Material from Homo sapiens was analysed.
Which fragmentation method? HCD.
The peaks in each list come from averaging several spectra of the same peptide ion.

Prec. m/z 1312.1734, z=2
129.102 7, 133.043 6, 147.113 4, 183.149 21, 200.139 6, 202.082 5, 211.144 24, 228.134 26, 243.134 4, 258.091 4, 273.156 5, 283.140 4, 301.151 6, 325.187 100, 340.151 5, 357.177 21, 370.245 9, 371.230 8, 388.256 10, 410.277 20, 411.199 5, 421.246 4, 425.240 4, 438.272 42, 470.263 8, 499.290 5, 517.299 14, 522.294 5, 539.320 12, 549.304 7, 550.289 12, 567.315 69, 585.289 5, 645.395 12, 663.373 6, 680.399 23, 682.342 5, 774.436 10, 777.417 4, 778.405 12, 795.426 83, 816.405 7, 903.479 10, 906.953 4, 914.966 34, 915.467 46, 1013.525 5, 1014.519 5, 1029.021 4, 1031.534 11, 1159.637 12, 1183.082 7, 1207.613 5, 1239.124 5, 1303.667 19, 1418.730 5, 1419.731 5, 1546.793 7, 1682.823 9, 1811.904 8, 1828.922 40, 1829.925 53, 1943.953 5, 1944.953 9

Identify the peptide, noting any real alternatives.
1. PLNLEIDPNAQC[Carbamidomethyl]VKQEEKEQIK [high]

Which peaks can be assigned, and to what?
b3 (325.187) | b7 (795.426) | b5 (567.315) | y15 iso1 (1829.925) | y15++ iso1 (915.467) | b4 (438.272) | y15 (1828.922) | y15++ (914.966) | int. LN (228.134) | b2 (211.144) | b6 (680.399) | int. NLE (357.177) | a2 (183.149) | a4 (410.277) | p-NH3++ (1303.667) | y4 (517.299) | b5-NH3 (550.289) | a5 (539.320) | y5 (645.395) | y9 (1159.637) | b7-NH3 (778.405) | y8 (1031.534) | y3 (388.256) | y6 (774.436) | y7 (903.479) | y16 iso1 (1944.953) | y3-H2O (370.245) | y15-NH3 (1811.904) | y3-NH3 (371.230) | int. LNLE (470.263) | y12 (1546.793) | b5-H2O (549.304) | y1-H2O (129.102) | int. LN-CO (200.139) | b6-NH3 (663.373) | imm(C(cam)) (133.043) | y16 (1943.953) | int. PNAQ (411.199) | b21++ (1239.124) | y11 iso1 (1419.731) | y8-NH3 (1014.519) | y4-H2O (499.290) | y11 (1418.730) | y8-H2O (1013.525) | b4-NH3 (421.246) | int. LE (243.134) | y1 (147.113) | y17++ (1029.021) | b7-H2O (777.417) | int. PNA (283.140)

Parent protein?
Keratin, type II cuticular Hb3 (KRT83, P78385), residues 95 to 116 (not unique: other genes encoding it, 3).

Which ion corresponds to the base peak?
m/z 325.187 is due to b3, that is, the first 3 residues (PLN), charge 1+.

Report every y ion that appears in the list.
y1, y3, y4, y5, y6, y7, y8, y9, y11, y12, y15, y16 and y17.

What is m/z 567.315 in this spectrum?
m/z 567.315: b5, the first 5 residues (PLNLE), charge 1+.